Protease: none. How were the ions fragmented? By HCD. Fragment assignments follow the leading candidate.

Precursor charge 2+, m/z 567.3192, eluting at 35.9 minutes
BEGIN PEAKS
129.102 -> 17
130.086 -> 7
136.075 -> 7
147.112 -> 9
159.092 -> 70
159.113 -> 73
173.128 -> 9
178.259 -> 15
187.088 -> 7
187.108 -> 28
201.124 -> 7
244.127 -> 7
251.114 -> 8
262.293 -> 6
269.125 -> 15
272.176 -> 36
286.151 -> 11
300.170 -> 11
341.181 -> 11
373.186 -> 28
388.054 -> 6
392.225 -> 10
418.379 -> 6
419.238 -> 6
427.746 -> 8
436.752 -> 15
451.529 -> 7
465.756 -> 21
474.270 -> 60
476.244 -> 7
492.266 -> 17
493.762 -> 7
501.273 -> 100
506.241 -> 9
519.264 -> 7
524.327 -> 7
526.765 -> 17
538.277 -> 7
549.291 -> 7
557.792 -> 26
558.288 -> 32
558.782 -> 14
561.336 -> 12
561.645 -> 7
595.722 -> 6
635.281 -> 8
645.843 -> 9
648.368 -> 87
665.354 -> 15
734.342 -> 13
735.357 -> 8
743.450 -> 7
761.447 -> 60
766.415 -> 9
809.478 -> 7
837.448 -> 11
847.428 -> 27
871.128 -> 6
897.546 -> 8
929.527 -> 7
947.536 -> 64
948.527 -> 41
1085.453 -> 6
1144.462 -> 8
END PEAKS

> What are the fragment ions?
147.112 -> y1 +K | 561.336 -> y5 | 648.368 -> y6 +S | 761.447 -> y7 +I | 947.536 -> y8 +W | 474.270 -> y8^2 | 187.108 -> b2 +SV | 373.186 -> b3 +W | 129.102 -> y1-H2O | 130.086 -> y1-NH3 | 201.124 -> y2-NH3 | 743.450 -> y7-H2O | 929.527 -> y8-H2O | 465.756 -> y8-NH3^2 | 159.113 -> a2 | 272.176 -> int WI-CO | 300.170 -> int WI | 159.092 -> imm(W)

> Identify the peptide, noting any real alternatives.
SVWISNKTAK (0.99)

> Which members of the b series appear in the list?
b2 and b3.

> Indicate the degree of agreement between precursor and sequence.
theoretical_mz=567.3193; error=-0.2 ppm.